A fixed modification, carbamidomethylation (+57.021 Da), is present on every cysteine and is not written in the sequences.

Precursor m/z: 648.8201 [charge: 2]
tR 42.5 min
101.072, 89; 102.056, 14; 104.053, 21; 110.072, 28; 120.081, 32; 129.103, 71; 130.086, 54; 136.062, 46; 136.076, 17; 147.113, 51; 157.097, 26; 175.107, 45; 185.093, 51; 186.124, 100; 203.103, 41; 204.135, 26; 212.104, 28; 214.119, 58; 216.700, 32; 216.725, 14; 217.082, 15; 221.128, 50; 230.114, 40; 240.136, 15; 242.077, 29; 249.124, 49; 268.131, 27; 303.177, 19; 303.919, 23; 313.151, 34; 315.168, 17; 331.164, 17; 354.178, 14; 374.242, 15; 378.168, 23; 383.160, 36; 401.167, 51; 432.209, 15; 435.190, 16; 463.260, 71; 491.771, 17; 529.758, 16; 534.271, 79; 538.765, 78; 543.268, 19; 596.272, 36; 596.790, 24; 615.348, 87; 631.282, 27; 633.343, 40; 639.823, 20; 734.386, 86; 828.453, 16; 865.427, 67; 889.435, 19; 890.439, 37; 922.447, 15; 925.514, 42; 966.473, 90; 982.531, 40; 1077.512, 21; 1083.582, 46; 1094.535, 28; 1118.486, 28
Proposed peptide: TTQTMTVCQVK
Conf.: secure, 99%
Chemical formula: C52H93N15O19S2
Error: +3.3 ppm
Bonds covered: 8 of 10
Protein match: 5'-3' exoribonuclease 1 (Xrn1, P97789)
Species: Mus musculus
Order not shown by the fragments: Q9-V10
Assigned peaks: {"imm(Q)": 101.072, "imm(M)": 104.053, "y1-H2O+": 129.103, "y1-NH3+": 130.086, "y1+": 147.113, "a2+": 175.107, "b2-H2O+": 185.093, "b2+": 203.103, "b3-H2O+": 313.151, "b3+": 331.164, "y3+": 374.242, "b4+": 432.209, "y4+": 534.271, "y9-H2O++": 538.765, "y5+": 633.343, "y6+": 734.386, "y7+": 865.427, "y8+": 966.473, "y9-NH3+": 1077.512, "y9+": 1094.535}

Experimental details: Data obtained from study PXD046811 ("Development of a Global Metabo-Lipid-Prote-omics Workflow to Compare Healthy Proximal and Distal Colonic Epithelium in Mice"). organism=Mus musculus. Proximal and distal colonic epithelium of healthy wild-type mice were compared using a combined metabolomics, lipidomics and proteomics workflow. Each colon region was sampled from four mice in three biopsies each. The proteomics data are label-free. Sample conditions: genotype: wild type; health: healthy. The peptides come from proteins digested with trypsin. These are HCD spectra acquired on Q Exactive HF-X.